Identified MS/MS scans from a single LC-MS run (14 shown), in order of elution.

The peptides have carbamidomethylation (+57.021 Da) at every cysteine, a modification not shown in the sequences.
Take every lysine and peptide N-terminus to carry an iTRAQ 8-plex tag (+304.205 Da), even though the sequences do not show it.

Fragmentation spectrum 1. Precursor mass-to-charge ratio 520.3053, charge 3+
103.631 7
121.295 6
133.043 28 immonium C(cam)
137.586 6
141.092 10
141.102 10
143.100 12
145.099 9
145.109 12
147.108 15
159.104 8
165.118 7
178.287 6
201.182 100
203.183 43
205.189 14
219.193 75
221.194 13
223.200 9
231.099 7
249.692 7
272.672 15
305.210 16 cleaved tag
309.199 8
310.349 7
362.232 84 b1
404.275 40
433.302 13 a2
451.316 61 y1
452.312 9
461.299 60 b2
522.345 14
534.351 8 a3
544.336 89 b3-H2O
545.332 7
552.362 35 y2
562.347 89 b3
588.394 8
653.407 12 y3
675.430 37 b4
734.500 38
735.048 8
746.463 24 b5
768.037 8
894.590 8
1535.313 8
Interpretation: GVTIACTTK (0.99)
Modified residues: only the fixed ones | Calculated monoisotopic mass: 1557.9010 Da | Backbone bonds with an ion: 8 of 8 | Precursor neutral mass: 1557.894 Da

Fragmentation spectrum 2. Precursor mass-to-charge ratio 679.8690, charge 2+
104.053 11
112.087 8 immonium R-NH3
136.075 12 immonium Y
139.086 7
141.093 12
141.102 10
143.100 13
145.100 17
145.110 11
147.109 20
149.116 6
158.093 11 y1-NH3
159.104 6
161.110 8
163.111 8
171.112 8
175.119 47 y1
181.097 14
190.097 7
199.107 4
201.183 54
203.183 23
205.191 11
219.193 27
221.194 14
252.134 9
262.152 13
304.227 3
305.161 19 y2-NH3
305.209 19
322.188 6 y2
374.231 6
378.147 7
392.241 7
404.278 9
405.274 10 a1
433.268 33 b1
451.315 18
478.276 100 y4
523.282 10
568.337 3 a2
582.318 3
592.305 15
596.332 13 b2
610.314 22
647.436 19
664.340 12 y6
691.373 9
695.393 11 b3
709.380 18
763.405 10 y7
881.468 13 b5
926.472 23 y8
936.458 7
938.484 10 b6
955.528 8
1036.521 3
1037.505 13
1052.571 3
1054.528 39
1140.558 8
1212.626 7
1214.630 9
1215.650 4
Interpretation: QYVADGVFR (0.99)
Modified residues: only the fixed ones | Calculated monoisotopic mass: 1357.7297 Da | Backbone bonds with an ion: 7 of 8 | Precursor neutral mass: 1357.723 Da

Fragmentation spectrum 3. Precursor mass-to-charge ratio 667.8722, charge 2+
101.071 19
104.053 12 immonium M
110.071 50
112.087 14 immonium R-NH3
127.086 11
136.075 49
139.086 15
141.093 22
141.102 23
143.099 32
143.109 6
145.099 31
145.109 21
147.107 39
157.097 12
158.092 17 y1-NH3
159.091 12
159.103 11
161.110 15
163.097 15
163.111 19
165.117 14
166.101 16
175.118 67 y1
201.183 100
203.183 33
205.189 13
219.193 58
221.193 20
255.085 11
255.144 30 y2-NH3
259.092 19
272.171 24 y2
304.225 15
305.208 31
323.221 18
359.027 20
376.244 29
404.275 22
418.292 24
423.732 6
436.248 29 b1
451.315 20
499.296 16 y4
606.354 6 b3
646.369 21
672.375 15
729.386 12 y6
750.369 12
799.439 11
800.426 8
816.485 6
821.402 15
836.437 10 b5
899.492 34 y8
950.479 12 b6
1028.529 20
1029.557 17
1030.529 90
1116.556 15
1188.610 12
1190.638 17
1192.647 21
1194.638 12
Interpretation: MGITENLPR (0.99)
Modified residues: only the fixed ones | Calculated monoisotopic mass: 1333.7331 Da | Backbone bonds with an ion: 6 of 8 | Precursor neutral mass: 1333.730 Da

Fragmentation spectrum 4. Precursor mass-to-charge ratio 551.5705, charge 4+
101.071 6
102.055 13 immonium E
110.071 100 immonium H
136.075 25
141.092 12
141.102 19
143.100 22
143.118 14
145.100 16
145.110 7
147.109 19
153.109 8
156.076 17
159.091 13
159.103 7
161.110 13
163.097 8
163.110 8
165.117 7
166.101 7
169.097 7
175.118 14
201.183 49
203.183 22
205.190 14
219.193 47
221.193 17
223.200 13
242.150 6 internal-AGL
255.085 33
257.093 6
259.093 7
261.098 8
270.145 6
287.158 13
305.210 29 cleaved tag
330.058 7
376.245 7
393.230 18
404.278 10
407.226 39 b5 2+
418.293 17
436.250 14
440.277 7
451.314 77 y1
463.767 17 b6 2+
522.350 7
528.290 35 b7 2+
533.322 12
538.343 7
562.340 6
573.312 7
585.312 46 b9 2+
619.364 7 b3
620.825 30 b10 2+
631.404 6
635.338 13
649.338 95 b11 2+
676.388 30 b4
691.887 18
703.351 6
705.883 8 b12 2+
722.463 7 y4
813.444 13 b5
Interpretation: SNIGHLEGGAGLAGLTK (0.99)
Modified residues: only the fixed ones | Calculated monoisotopic mass: 2202.2582 Da | Backbone bonds with an ion: 11 of 16 | Precursor neutral mass: 2202.253 Da

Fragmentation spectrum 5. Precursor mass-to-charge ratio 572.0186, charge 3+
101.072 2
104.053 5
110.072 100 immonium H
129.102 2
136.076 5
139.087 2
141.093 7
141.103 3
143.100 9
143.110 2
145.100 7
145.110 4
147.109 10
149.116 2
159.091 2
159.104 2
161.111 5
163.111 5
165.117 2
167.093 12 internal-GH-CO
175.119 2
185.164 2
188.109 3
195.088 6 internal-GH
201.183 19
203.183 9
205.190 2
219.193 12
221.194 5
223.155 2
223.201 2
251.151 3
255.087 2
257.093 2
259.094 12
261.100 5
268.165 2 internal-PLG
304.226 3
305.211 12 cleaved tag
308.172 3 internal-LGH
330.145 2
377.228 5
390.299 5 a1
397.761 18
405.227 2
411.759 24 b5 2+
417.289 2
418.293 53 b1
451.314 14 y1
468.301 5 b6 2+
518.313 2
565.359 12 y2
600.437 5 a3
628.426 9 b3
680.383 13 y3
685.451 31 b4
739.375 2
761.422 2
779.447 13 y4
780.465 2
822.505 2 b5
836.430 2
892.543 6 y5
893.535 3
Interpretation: LPLGHLVDNK (0.99)
Modified residues: only the fixed ones | Calculated monoisotopic mass: 1713.0399 Da | Backbone bonds with an ion: 8 of 9 | Precursor neutral mass: 1713.034 Da

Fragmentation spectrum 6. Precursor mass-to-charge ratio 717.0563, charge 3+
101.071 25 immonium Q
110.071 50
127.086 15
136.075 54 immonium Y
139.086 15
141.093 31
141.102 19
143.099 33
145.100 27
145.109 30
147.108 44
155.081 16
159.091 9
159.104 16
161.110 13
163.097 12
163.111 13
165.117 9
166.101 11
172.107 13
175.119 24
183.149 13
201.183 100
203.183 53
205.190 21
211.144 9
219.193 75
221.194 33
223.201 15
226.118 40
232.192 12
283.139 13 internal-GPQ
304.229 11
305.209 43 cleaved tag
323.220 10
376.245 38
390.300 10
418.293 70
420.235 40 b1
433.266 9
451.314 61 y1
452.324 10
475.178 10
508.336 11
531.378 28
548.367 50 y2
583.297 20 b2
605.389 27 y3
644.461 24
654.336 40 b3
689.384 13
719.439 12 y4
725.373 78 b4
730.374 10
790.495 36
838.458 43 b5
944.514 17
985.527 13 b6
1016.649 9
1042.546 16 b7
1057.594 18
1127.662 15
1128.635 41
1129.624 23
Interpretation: DYAAIFGPQYNGPK (0.99)
Modified residues: only the fixed ones | Calculated monoisotopic mass: 2148.1465 Da | Backbone bonds with an ion: 11 of 13 | Precursor neutral mass: 2148.147 Da

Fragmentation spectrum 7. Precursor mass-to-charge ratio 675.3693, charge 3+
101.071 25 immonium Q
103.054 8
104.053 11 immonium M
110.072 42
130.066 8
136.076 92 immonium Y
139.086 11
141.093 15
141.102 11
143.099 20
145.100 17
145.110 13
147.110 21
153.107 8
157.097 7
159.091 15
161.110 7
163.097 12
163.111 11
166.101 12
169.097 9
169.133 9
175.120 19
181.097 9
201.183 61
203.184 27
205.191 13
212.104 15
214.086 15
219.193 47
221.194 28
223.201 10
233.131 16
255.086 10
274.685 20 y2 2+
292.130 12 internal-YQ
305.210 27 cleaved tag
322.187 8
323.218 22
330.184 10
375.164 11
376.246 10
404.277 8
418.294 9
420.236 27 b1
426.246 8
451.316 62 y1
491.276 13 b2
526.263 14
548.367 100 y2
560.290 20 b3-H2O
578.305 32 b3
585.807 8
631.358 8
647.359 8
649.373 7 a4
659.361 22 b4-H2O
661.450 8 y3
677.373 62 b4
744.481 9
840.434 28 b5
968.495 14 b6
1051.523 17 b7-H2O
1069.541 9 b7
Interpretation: DASVYQTFM(ox)LPK (0.99)
Modified residues: oxidation on M9 | Calculated monoisotopic mass: 2023.0910 Da | Backbone bonds with an ion: 10 of 11 | Precursor neutral mass: 2023.086 Da

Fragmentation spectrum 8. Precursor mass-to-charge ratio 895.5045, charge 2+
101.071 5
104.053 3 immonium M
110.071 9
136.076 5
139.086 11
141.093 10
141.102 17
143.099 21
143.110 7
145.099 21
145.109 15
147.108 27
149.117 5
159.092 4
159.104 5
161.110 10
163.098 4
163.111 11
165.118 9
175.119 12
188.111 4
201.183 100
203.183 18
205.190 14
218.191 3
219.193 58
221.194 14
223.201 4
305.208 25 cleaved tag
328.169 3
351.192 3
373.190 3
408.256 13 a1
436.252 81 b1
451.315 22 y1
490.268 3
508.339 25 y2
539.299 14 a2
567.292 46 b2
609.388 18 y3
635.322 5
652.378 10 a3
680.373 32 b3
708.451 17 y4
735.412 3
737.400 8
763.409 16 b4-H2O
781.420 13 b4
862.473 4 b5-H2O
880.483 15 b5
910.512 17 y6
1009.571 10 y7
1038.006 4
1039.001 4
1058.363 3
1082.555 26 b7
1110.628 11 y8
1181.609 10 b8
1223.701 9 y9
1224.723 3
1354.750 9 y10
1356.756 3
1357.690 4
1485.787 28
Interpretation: MMLTVSDVTGK (0.99)
Modified residues: only the fixed ones | Calculated monoisotopic mass: 1788.9939 Da | Backbone bonds with an ion: 9 of 10 | Precursor neutral mass: 1788.994 Da

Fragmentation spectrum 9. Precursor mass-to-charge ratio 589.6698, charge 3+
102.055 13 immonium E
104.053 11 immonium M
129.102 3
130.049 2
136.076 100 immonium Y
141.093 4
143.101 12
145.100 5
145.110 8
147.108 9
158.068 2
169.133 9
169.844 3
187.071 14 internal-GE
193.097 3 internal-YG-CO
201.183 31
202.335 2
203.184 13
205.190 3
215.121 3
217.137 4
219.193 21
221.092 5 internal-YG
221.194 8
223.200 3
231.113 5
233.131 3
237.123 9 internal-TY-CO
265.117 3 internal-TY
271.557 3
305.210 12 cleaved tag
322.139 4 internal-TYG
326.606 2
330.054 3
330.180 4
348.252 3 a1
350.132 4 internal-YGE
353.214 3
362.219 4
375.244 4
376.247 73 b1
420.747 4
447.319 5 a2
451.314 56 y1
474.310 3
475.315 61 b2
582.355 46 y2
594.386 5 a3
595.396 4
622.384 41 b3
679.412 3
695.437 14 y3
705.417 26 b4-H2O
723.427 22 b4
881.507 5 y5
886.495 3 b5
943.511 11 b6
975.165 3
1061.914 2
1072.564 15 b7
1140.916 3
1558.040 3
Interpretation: AVFTYGELMK (0.99)
Modified residues: only the fixed ones | Calculated monoisotopic mass: 1765.9898 Da | Backbone bonds with an ion: 9 of 9 | Precursor neutral mass: 1765.988 Da

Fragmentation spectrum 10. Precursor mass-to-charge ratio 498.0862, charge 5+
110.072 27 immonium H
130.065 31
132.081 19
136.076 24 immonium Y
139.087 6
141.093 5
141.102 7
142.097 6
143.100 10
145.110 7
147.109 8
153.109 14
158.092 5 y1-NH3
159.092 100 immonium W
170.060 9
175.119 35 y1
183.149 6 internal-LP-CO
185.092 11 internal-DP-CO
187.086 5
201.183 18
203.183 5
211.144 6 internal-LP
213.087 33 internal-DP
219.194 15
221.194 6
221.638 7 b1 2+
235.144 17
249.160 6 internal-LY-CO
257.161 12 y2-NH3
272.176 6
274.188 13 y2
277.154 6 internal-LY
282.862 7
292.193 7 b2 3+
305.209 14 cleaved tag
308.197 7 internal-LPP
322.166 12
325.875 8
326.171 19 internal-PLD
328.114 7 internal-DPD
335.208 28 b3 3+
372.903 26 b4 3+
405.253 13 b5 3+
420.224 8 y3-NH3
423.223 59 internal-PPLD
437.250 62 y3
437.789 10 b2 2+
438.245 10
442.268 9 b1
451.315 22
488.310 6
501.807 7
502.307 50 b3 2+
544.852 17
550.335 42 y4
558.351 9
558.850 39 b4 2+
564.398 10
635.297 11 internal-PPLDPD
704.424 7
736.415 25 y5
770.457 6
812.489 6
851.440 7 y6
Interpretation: HKELPPLDPDWLYVR (0.99)
Modified residues: only the fixed ones | Calculated monoisotopic mass: 2485.3943 Da | Backbone bonds with an ion: 11 of 14 | Precursor neutral mass: 2485.395 Da

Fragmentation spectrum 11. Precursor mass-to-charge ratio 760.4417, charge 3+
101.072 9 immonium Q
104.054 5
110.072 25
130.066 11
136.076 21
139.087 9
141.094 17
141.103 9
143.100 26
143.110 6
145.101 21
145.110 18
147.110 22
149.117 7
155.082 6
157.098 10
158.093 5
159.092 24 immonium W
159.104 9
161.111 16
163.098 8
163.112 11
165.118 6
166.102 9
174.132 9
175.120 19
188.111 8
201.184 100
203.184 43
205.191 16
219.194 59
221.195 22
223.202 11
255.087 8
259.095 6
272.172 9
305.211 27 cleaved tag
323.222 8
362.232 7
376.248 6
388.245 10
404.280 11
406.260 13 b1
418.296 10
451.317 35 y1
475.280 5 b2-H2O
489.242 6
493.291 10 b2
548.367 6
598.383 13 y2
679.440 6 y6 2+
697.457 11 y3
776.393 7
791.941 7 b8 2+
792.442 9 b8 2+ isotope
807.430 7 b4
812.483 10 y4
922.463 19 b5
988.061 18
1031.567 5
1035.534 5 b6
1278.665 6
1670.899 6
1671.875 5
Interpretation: TSWQDLKDVFK (0.99)
Modified residues: only the fixed ones | Calculated monoisotopic mass: 2278.3089 Da | Backbone bonds with an ion: 9 of 10 | Precursor neutral mass: 2278.303 Da

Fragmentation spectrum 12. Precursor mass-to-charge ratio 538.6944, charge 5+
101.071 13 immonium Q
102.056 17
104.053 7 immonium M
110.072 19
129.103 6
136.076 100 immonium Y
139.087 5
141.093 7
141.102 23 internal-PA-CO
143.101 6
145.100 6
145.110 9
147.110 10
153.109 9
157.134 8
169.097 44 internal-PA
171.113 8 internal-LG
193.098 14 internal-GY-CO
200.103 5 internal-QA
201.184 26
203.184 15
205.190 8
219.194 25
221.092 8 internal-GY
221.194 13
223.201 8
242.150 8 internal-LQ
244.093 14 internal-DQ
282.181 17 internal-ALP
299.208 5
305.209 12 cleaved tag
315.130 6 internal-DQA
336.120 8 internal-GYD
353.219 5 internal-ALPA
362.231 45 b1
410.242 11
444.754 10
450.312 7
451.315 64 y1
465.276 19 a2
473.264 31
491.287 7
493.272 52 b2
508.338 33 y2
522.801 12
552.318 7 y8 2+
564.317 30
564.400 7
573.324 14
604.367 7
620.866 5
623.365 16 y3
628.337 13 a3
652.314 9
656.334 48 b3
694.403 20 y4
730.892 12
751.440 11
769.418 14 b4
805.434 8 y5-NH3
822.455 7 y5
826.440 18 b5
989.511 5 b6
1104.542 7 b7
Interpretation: GMYLGYDQAVALPALQADGK (0.99)
Modified residues: only the fixed ones | Calculated monoisotopic mass: 2688.4406 Da | Backbone bonds with an ion: 13 of 19 | Precursor neutral mass: 2688.436 Da

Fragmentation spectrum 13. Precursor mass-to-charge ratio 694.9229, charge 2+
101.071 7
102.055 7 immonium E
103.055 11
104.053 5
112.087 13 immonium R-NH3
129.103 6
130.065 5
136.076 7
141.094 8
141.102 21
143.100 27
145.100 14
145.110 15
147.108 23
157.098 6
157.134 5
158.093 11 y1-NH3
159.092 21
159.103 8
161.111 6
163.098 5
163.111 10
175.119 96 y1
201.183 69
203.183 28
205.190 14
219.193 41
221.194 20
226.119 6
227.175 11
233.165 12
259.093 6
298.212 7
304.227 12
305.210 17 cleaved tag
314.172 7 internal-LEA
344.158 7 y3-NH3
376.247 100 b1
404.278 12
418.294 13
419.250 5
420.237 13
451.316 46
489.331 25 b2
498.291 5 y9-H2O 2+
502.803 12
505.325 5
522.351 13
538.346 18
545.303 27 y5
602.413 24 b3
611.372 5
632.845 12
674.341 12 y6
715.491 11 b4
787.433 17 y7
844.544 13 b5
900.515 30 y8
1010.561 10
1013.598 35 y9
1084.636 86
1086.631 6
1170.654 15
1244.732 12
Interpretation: AILLEALADR (0.99)
Modified residues: only the fixed ones | Calculated monoisotopic mass: 1387.8342 Da | Backbone bonds with an ion: 6 of 9 | Precursor neutral mass: 1387.831 Da

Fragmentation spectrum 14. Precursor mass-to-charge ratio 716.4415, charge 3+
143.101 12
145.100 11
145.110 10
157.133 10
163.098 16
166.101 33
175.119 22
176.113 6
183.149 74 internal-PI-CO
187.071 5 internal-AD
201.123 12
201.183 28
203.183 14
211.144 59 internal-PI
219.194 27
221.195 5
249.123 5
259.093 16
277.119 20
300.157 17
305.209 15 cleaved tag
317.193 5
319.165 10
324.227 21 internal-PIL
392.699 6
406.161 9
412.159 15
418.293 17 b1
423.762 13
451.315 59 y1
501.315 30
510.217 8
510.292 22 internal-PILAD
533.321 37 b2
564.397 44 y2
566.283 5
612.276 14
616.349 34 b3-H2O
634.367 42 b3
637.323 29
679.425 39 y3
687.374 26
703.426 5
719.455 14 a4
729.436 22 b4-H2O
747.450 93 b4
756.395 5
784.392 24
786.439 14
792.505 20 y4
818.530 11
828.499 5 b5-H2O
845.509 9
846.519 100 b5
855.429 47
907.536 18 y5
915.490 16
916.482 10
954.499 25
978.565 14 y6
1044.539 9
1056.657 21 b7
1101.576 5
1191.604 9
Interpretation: LDTLVPILADLDLK (0.99)
Modified residues: only the fixed ones | Calculated monoisotopic mass: 2146.3074 Da | Backbone bonds with an ion: 12 of 13 | Precursor neutral mass: 2146.303 Da

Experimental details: The sample originates from Prorocentrum donghaiense. The study asks how temperature changes the proteome of the marine dinoflagellate Prorocentrum donghaiense. Cultures were acclimated semi-continuously at 19, 22, 25 and 28 °C, and two biological replicates per temperature were combined in one iTRAQ 8-plex set that was fractionated before LC-MS/MS. Sample conditions: material: cells; medium: K medium in filtered seawater (30 psu); itraq mix: 19, 22, 25 and 28 °C, two biological replicates each. The protease here was trypsin. Mass spectrometer: Q Exactive. Fragmentation method: HCD.